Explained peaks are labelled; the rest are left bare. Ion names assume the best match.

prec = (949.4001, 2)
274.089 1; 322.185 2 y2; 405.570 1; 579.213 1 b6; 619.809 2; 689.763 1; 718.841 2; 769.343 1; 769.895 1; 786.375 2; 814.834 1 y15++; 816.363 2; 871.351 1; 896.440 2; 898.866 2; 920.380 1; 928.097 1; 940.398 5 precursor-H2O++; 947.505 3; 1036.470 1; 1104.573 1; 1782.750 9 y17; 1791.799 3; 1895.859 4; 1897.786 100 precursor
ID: DGPHGDYQGGEGPGHDFR (confidence 0.60) or something unlisted (confidence 0.40)
Observed mass: 1896.786 Da

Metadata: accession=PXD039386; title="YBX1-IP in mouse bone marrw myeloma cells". The analysed material came from Mus musculus. Recorded for this sample: material: bone marrow myeloma cells; treatment: immunoprecipitation with anti-YBX1 antibody; extract: YBX1 immunoprecipitate, in-gel trypsin digest. Digest: trypsin. The instrument in this experiment was Q Exactive HF; ions were fragmented by CID.